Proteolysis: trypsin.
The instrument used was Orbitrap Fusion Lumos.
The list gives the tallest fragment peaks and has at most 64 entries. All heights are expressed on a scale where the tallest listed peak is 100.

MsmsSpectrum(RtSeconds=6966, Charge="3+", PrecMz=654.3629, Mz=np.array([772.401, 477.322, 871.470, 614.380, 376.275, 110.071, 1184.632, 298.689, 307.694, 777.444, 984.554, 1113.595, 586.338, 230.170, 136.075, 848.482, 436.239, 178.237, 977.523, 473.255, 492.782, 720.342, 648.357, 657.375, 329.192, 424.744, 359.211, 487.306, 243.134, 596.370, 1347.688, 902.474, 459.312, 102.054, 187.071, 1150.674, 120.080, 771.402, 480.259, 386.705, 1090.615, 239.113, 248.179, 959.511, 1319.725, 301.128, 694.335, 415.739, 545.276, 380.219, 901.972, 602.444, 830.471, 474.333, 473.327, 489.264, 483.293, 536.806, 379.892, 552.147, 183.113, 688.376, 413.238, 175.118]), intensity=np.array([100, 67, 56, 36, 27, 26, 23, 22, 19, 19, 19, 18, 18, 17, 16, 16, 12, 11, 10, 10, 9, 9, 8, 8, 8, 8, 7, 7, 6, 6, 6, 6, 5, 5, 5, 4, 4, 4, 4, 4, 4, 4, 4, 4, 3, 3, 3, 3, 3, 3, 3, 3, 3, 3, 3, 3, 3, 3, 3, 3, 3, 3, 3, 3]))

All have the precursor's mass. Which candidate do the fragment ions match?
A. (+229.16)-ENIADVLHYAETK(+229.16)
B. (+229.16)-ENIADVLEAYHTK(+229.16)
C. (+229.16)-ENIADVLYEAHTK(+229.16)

B, that is, (+229.16)-ENIADVLEAYHTK(+229.16). Count of matched b and y ions: 13 for A, 21 for B and 16 for C.

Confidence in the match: firm
Marked peaks: Imm-E 102.05 | Imm-H 110.07 | Imm-Y 136.08 | int AD 187.07 | tag ion 230.17 | int HT 239.11 | int LE 243.13 | y3-H2O²⁺ 298.69 | int YH 301.13 | y3²⁺ 307.69 | b1 359.21 | y1 376.28 | y4-H2O²⁺ 380.22 | int VLEA 413.24 | y5-H2O²⁺ 415.74 | y5²⁺ 424.74 | y2-H2O 459.31 | b2 473.26 | y2 477.32 | y6-H2O²⁺ 480.26 | y6²⁺ 489.26 | y7-H2O²⁺ 536.81 | b3 586.34 | y3-H2O 596.37 | y3 614.38 | parent-H2O³⁺ 648.36 | b4 657.38 | y10²⁺ 688.38 | b5 772.40 | y4 777.44 | y5-H2O 830.47 | y5 848.48 | b6 871.47 | y6-H2O 959.51 | y6 977.52 | b7 984.55 | y7 1090.62 | b8 1113.60 | b9 1184.63 | b10 1347.69